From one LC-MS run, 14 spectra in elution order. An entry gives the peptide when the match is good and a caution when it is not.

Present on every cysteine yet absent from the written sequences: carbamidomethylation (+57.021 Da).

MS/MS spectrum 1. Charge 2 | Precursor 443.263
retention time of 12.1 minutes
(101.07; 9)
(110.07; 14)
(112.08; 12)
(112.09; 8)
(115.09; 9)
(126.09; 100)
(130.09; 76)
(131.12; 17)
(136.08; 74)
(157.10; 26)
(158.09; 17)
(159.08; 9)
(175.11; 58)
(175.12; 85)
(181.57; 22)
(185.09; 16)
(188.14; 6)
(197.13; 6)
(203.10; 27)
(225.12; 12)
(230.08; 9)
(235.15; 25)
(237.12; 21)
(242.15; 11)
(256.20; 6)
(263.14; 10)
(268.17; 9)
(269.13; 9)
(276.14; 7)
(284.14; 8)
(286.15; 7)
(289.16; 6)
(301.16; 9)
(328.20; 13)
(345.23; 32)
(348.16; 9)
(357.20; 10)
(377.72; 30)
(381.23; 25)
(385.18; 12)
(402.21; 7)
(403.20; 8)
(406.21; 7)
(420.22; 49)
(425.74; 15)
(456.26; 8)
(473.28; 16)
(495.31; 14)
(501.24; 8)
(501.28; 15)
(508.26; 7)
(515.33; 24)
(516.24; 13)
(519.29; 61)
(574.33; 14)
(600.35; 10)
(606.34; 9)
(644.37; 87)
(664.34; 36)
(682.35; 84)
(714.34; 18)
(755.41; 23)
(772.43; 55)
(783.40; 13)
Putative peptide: not identified

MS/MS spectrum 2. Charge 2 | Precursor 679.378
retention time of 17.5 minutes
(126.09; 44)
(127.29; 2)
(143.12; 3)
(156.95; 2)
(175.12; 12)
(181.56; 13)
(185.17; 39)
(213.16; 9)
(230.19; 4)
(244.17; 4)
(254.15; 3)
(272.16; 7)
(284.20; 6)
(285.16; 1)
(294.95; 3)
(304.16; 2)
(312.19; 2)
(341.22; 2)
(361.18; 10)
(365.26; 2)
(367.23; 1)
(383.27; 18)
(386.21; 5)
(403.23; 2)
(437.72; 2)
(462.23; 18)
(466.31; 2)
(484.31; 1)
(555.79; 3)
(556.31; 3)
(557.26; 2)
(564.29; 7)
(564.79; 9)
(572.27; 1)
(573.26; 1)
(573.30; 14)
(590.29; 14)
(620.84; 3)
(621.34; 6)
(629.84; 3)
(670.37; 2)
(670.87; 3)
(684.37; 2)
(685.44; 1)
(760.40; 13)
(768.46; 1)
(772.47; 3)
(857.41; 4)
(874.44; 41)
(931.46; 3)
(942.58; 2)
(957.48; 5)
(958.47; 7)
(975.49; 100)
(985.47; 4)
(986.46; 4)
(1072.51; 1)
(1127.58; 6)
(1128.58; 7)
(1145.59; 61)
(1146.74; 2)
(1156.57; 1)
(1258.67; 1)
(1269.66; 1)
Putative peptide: VIK(ac)TNK(ac)QTGER
Confidence: fairly confident
Competing matches: none found
Marked peaks: 175.12 y1 +R, 304.16 y2 +E, 361.18 y3 +G, 462.23 y4 +T, 590.29 y5 +Q, 760.40 y6 +K(ac), 874.44 y7 +N, 437.72 y7 2+, 975.49 y8 +T, 1145.59 y9 +K(ac), 573.30 y9 2+, 1258.67 y10 +I, 629.84 y10 2+, 213.16 b2 +VI, 383.27 b3 +K(ac), 484.31 b4 +T, 768.46 b6 +NK(ac), 572.27 y5-H2O, 573.26 y5-NH3, 857.41 y7-NH3, 957.48 y8-H2O, 958.47 y8-NH3, 1127.58 y9-H2O, 1128.58 y9-NH3, 564.29 y9-H2O 2+, 564.79 y9-NH3 2+, 620.84 y10-H2O 2+, 365.26 b3-H2O, 466.31 b4-H2O, 185.17 a2, 670.37 precursor-H2O 2+, 670.87 precursor-NH3 2+, 244.17 int. K(ac)T-CO, 254.15 int. K(ac)T-H2O, 272.16 int. K(ac)T, 284.20 int. IK(ac), 285.16 int. NK(ac), 386.21 int. K(ac)TN, 556.31 int. K(ac)TNK(ac), 126.09 K(ac)-NH3 immonium, 143.12 K(ac) immonium

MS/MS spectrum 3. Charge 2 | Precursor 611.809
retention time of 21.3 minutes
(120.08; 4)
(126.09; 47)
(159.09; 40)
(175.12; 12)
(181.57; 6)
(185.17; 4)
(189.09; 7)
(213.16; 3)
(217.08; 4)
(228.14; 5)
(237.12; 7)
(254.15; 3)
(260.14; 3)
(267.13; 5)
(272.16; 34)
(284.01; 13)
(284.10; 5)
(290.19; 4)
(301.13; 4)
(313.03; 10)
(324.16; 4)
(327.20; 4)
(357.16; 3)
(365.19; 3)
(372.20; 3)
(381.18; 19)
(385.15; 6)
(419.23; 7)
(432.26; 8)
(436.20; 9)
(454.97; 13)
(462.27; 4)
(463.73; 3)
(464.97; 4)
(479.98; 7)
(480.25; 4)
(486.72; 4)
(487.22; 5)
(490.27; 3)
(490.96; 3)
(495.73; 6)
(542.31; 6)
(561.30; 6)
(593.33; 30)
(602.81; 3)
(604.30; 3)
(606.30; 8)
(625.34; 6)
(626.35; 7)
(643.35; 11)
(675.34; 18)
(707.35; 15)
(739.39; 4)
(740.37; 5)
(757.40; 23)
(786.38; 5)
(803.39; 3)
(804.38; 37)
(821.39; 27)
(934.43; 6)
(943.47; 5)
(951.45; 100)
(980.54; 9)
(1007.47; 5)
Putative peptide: TK(ac)FENESK(ac)R
Confidence: fairly confident
Competing matches: none found
Marked peaks: 175.12 y1 +R, 432.26 y3 +SK(ac), 561.30 y4 +E, 675.34 y5 +N, 804.38 y6 +E, 951.45 y7 +F, 272.16 b2 +TK(ac), 419.23 b3 +F, 786.38 y6-H2O, 934.43 y7-NH3, 254.15 b2-H2O, 120.08 F immonium, 126.09 K(ac)-NH3 immonium

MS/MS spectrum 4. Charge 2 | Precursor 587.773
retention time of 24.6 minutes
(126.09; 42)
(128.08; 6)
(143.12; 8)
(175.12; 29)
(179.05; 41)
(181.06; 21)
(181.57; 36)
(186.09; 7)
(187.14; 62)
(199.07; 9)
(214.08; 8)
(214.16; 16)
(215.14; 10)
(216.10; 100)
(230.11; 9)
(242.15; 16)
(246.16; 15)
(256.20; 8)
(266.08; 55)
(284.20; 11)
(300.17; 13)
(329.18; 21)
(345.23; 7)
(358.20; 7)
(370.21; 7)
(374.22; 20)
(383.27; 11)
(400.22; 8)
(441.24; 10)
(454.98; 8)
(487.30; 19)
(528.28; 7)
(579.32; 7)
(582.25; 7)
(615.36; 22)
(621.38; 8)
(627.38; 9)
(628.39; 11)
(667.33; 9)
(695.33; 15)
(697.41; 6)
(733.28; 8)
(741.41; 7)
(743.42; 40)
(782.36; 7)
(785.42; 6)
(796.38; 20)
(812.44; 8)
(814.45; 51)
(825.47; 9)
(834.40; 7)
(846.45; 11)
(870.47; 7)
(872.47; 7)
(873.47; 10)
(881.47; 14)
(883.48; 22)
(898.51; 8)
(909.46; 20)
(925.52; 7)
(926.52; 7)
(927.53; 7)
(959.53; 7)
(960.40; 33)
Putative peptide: TLGK(ac)HCGISC
Confidence: confident
Competing matches: none found
Marked peaks: 179.05 y1 +C, 266.08 y2 +S, 733.28 y6, 960.40 y8 +GK(ac), 215.14 b2 +TL, 796.38 b7, 909.46 b8 +I, 187.14 a2, 881.47 a8, 126.09 K(ac)-NH3 immonium, 143.12 K(ac) immonium

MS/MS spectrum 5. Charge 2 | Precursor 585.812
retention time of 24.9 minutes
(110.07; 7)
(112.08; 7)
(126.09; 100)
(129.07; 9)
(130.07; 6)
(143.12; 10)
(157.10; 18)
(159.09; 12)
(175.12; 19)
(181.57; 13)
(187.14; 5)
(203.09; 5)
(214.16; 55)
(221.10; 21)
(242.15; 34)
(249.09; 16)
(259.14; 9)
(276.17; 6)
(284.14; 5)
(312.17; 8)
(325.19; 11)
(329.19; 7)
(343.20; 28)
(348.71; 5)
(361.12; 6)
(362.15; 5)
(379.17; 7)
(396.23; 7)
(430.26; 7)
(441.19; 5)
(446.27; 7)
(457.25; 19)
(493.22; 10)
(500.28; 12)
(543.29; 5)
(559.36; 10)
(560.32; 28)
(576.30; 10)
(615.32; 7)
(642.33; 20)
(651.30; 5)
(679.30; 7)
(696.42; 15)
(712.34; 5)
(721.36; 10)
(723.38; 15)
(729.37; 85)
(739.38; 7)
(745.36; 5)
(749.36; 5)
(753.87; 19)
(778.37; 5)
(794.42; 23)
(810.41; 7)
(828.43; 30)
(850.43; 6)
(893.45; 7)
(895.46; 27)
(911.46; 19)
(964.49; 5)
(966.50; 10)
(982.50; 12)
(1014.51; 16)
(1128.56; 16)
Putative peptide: ECALHTLK(ac)R as its M+1 isotope
Confidence: tentative
Competing matches: none found
Marked peaks: 175.12 y1 +R, 559.36 y4 +TLK(ac), 696.42 y5 +H, 348.71 y5 2+, 361.12 b3 +ECA, 576.30 precursor-H2O 2+, 110.07 H immonium, 126.09 K(ac)-NH3 immonium, 143.12 K(ac) immonium

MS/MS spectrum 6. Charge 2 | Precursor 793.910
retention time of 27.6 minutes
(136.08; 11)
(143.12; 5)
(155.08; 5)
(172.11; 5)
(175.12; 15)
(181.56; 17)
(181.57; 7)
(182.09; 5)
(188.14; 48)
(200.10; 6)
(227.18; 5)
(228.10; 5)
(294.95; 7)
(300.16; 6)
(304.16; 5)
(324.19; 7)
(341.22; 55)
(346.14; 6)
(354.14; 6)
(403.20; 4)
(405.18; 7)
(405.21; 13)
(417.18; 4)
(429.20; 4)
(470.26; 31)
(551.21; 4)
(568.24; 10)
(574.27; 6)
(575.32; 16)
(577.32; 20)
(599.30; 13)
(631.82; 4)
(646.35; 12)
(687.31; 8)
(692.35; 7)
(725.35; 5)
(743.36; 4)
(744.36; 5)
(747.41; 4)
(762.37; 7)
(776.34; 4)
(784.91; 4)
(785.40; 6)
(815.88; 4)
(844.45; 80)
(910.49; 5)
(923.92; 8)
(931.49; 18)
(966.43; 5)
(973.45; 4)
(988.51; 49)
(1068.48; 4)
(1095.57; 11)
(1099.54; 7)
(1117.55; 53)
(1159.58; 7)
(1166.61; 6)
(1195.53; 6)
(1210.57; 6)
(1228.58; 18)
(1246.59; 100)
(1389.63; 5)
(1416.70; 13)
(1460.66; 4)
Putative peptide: K(ac)K(ac)EEGSPTAGITER
Confidence: fairly confident
Competing matches: none found
Marked peaks: 175.12 y1 +R, 304.16 y2 +E, 405.21 y3 +T, 575.32 y5 +GI, 646.35 y6 +A, 747.41 y7 +T, 844.45 y8 +P, 931.49 y9 +S, 988.51 y10 +G, 1117.55 y11 +E, 1246.59 y12 +E, 1416.70 y13 +K(ac), 341.22 b2 +K(ac)K(ac), 470.26 b3 +E, 599.30 b4 +E, 743.36 b6 +GS, 1099.54 y11-H2O, 1228.58 y12-H2O, 324.19 b2-NH3, 725.35 b6-H2O, 143.12 a1, 784.91 precursor-H2O 2+, 300.16 int. K(ac)E, 429.20 int. K(ac)EE, 785.40 precursor-H2O 2+ isotope

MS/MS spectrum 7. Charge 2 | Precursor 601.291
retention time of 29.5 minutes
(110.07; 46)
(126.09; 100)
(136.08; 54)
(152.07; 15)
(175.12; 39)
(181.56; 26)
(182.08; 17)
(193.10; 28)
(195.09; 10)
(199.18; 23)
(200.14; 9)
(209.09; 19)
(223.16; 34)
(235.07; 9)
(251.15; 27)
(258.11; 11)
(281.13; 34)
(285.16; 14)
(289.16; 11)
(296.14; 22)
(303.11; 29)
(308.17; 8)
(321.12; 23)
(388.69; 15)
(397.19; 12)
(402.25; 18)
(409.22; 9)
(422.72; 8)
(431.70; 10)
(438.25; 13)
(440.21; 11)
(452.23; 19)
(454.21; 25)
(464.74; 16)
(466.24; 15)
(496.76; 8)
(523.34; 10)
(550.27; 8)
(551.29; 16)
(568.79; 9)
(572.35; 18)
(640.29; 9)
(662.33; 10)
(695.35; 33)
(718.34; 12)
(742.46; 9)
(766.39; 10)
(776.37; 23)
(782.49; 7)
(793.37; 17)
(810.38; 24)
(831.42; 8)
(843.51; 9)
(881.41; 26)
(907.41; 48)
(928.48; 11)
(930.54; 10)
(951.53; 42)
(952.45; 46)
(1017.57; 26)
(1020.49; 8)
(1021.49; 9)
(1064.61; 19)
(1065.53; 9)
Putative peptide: MPEHQK(ac)NIY
Confidence: doubtful
Competing matches: none found
Marked peaks: 182.08 y1 +Y, 422.72 y6 2+, 793.37 b6, 397.19 b6 2+, 907.41 b7 +N, 454.21 b7 2+, 1020.49 b8 +I, 110.07 H immonium, 126.09 K(ac)-NH3 immonium, 136.08 Y immonium, 1021.49 b8 isotope

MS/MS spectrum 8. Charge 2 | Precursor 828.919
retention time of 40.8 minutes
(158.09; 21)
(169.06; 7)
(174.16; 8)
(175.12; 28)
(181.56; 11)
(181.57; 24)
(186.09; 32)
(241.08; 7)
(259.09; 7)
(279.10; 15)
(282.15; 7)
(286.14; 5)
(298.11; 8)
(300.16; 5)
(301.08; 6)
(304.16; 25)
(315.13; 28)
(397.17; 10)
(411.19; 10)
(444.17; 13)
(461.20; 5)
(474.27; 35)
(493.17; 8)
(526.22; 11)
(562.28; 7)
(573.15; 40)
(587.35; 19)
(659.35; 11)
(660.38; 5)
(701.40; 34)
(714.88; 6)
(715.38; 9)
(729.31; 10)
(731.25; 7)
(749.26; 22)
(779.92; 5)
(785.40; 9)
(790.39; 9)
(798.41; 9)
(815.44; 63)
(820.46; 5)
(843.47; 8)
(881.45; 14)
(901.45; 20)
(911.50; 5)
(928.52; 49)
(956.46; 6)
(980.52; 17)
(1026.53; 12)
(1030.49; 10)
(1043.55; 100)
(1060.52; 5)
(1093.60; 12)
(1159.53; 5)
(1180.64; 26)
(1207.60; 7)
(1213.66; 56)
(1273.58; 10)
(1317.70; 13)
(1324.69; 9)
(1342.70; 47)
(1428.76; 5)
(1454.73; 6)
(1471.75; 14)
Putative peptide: NAEEK(ac)DLNNLK(ac)ER
Confidence: fairly confident
Competing matches: none found
Marked peaks: 175.12 y1 +R, 304.16 y2 +E, 474.27 y3 +K(ac), 587.35 y4 +L, 701.40 y5 +N, 815.44 y6 +N, 928.52 y7 +L, 1043.55 y8 +D, 1213.66 y9 +K(ac), 1342.70 y10 +E, 1471.75 y11 +E, 186.09 b2 +NA, 315.13 b3 +E, 444.17 b4 +E, 729.31 b6 +K(ac)D, 798.41 y6-NH3, 911.50 y7-NH3, 1026.53 y8-NH3, 1324.69 y10-H2O, 1454.73 y11-NH3, 169.06 b2-NH3, 298.11 b3-NH3, 158.09 a2, 241.08 int. EE-H2O, 259.09 int. EE, 282.15 int. EK(ac)-H2O, 286.14 int. K(ac)D, 300.16 int. EK(ac)

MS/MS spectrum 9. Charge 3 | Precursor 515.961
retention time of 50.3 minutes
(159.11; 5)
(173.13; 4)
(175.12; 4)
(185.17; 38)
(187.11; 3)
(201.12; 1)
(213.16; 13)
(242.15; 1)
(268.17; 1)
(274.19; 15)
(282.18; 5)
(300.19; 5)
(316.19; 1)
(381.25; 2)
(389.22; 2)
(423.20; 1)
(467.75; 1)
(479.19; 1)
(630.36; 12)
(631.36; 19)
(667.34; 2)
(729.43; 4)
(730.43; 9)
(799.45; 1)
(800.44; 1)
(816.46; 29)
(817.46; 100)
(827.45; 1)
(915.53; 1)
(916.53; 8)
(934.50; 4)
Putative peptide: unidentified

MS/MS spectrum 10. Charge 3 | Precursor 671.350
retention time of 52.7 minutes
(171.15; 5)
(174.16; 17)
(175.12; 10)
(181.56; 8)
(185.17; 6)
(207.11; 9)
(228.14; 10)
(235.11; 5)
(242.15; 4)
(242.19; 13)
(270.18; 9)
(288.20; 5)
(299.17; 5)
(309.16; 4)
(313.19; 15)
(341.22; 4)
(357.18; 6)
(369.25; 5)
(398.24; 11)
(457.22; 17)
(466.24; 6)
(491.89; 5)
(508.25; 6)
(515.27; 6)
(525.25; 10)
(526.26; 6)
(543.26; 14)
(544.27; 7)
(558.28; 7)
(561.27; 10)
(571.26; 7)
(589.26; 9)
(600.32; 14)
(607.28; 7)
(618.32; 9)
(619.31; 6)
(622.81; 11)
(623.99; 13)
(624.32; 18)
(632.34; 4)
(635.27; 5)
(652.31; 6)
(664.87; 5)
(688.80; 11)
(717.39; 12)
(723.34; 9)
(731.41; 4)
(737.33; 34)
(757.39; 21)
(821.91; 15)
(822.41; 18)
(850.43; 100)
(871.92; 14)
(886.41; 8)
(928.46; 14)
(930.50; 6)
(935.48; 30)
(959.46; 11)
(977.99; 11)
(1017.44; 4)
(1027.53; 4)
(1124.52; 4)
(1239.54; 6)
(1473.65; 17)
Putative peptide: VVIVKPHDEGSK(ac)SHPFGH
Confidence: leaning
Competing matches: none found
Marked peaks: 457.22 y4, 1124.52 y10, 1239.54 y11 +D, 688.80 y12 2+ +H, 1473.65 y13 +P, 737.33 y13 2+, 171.15 a2

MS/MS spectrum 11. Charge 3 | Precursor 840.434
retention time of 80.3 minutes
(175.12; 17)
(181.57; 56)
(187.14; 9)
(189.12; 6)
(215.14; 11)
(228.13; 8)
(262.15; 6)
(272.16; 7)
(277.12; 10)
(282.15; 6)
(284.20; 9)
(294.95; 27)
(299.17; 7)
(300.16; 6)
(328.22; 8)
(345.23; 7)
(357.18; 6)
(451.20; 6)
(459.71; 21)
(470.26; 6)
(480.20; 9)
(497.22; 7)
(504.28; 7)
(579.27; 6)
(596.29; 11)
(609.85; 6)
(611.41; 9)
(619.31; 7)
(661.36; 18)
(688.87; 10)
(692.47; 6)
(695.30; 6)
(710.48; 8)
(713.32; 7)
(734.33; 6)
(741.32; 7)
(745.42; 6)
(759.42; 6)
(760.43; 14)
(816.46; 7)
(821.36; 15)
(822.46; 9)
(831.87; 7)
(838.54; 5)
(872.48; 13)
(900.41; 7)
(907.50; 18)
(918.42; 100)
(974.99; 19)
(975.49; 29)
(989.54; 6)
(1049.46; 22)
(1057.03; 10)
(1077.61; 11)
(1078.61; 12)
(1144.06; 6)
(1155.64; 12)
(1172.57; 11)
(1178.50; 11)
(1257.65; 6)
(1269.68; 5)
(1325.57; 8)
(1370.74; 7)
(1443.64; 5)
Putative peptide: TLLLK(ac)VQK(ac)GEFEMPSDDEISR
Confidence: fairly confident
Competing matches: none found
Marked peaks: 175.12 y1 +R, 262.15 y2 +S, 504.28 y4 +EI, 619.31 y5 +D, 734.33 y6 +D, 821.36 y7 +S, 918.42 y8 +P, 459.71 y8 2+, 1049.46 y9 +M, 1178.50 y10 +E, 1325.57 y11 +F, 215.14 b2 +TL, 328.22 b3 +L, 611.41 b5 +LK(ac), 710.48 b6 +V, 838.54 b7 +Q, 900.41 y8-H2O, 451.20 y8-NH3 2+, 692.47 b6-H2O, 187.14 a2, 357.18 int. K(ac)GE

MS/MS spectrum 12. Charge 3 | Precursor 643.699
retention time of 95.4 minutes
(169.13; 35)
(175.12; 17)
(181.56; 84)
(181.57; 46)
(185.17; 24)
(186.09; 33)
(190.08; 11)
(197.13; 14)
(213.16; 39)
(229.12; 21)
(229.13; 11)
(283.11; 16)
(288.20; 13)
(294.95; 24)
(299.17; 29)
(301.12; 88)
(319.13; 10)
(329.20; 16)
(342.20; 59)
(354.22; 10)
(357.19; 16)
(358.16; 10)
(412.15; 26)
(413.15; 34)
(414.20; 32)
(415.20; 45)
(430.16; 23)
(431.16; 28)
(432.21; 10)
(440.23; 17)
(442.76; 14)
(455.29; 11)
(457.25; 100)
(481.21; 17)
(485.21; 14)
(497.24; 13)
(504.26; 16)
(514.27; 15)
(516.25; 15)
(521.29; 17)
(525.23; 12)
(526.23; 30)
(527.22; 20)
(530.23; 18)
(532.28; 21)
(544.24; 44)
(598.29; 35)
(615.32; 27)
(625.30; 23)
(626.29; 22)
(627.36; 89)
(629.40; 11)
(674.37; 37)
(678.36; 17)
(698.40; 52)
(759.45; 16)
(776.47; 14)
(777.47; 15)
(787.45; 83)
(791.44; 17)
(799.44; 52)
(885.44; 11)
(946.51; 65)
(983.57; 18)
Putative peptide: K(ac)WFK(ac)LPVFTAGIPQGR
Confidence: fairly confident
Competing matches: none found
Marked peaks: 175.12 y1 +R, 457.25 y4 +PQG, 229.13 y4 2+, 627.36 y6 +GI, 698.40 y7 +A, 799.44 y8 +T, 946.51 y9 +F, 357.19 b2 +K(ac)W, 504.26 b3 +F, 674.37 b4 +K(ac), 787.45 b5 +L, 442.76 b6 2+ +P, 983.57 b7 +V, 440.23 y4-NH3, 329.20 a2, 759.45 a5

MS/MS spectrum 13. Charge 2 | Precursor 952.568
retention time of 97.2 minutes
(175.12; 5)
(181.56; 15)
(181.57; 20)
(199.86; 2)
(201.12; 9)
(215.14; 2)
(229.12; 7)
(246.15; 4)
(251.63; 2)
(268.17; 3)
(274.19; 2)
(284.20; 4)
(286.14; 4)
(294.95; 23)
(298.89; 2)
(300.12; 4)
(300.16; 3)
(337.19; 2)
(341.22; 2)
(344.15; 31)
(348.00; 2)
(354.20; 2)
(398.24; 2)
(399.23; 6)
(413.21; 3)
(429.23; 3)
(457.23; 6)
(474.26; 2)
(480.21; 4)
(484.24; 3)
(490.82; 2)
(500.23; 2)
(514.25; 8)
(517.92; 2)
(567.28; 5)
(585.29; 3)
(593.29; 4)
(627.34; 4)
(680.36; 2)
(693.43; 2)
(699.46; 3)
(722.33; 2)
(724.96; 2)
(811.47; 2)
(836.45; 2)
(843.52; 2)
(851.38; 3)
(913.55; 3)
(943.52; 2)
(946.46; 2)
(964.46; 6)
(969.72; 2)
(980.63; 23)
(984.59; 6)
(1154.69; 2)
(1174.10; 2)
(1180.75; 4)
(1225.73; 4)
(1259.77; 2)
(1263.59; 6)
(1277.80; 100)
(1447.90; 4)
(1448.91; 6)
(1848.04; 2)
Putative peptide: DLDLK(ac)PSLPAIK(ac)QIIR
Confidence: fairly confident
Competing matches: none found
Marked peaks: 175.12 y1 +R, 699.46 y5, 980.63 y8 +PAI, 490.82 y8 2+, 1180.75 y10 +SL, 1277.80 y11 +P, 1447.90 y12 +K(ac), 229.12 b2 +DL, 344.15 b3 +D, 457.23 b4 +L, 627.34 b5 +K(ac), 201.12 a2, 429.23 a4, 268.17 int. K(ac)P, 284.20 int. LK(ac), 399.23 int. DLK(ac), 693.43 int. PAIK(ac)QI, 1448.91 y12 isotope

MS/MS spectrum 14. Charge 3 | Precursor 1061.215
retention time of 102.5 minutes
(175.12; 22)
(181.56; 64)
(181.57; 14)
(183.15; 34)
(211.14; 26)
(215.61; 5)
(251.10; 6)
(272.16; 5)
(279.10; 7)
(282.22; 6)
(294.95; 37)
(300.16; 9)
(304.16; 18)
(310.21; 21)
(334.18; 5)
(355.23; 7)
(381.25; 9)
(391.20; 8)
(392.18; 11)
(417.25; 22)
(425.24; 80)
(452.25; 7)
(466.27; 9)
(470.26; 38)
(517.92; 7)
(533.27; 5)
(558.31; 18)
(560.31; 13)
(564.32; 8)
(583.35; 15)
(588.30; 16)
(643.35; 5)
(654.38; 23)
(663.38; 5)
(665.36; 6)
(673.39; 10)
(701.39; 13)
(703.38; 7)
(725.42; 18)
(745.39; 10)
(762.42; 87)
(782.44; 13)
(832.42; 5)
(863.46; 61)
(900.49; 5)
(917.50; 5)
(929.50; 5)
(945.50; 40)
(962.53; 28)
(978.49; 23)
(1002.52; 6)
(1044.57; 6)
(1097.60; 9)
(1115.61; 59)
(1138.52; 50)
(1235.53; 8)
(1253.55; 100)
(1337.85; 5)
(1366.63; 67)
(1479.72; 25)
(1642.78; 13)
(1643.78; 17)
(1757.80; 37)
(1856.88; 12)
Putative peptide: K(ac)EK(ac)LAAGYK(ac)PLVDYLIDCDTPTFLER
Confidence: leaning
Competing matches: (ac)-KEK(ac)LAAGYK(ac)PLVDYLIDCDTPTFLER (doubtful)
Marked peaks (first sequence): 175.12 y1 +R, 304.16 y2 +E, 417.25 y3 +L, 564.32 y4 +F, 665.36 y5 +T, 762.42 y6 +P, 863.46 y7 +T, 978.49 y8 +D, 1138.52 y9 +C, 1253.55 y10 +D, 1366.63 y11 +I, 1479.72 y12 +L, 1642.78 y13 +Y, 1757.80 y14 +D, 1856.88 y15 +V, 300.16 b2 +K(ac)E, 470.26 b3 +K(ac), 583.35 b4 +L, 654.38 b5 +A, 725.42 b6 +A, 782.44 b7 +G, 945.50 b8 +Y, 1115.61 b9 +K(ac), 558.31 b9 2+, 663.38 b11 2+ +PL, 745.39 y6-NH3, 1235.53 y10-H2O, 452.25 b3-H2O, 1097.60 b9-H2O, 272.16 a2, 183.15 int. PL-CO, 211.14 int. PL, 251.10 int. DY-CO, 279.10 int. DY, 310.21 int. PLV, 334.18 int. YK(ac), 355.23 int. K(ac)LA, 381.25 int. K(ac)PL, 391.20 int. GYK(ac), 392.18 int. DYL, 425.24 int. PLVD, 588.30 int. PLVDY, 701.39 int. PLVDYL, 1643.78 y13 isotope

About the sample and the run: The sample was obtained from Saccharomyces cerevisiae. Conditions of this sample: material: cells; medium: medium lacking leucine and uracil. Protein digestion was performed with trypsin. MS2 spectra: HCD, acquired on Orbitrap Eclipse.